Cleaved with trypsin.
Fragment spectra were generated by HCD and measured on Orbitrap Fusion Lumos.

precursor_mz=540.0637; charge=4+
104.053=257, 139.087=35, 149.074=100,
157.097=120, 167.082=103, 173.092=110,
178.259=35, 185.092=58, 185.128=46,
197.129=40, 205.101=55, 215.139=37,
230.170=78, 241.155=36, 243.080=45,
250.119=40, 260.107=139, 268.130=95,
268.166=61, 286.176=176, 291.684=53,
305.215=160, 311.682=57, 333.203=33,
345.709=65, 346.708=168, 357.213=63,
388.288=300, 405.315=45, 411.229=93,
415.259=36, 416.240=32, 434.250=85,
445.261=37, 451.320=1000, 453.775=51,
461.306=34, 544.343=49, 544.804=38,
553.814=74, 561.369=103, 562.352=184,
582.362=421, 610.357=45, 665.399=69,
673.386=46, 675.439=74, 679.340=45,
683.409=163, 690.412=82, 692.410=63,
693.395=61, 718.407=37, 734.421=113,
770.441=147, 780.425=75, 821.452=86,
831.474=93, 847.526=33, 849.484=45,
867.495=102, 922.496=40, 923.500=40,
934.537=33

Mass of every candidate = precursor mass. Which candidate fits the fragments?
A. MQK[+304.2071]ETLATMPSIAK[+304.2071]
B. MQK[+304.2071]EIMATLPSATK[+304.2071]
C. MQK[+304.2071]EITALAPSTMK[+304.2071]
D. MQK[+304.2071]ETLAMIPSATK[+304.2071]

MQK[+304.2071]EITALAPSTMK[+304.2071], choice C. How many b and y ions match? 8 for A, 7 for B, 15 for C and 8 for D.

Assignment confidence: 99%
Peak labels:
451.320 y1+
582.362 y2+
104.053 immonium M
562.352 K[+304.2071]E internal
286.176 ITA internal
346.708 b3++
683.409 y3+
305.215 whole tag
770.441 y4+
260.107 b2+
157.097 PS-CO internal
173.092 TA internal
561.369 QK[+304.2071] internal
167.082 PS-H2O internal
867.495 y5+
411.229 b4++
821.452 b4+
434.250 y5++
690.412 QK[+304.2071]E internal
553.814 b7++
675.439 K[+304.2071]EI internal
665.399 y3-H2O+
357.213 TALA internal
692.410 b3+
268.166 ITA-H2O internal
185.092 PS internal
291.684 y2++
544.343 K[+304.2071]E-H2O internal
185.128 AL internal
610.357 b8++
243.080 b2-NH3+
849.484 y5-H2O+
197.129 IT-H2O internal
544.804 b7-H2O++
215.139 IT internal
934.537 b5+
333.203 y3-H2O++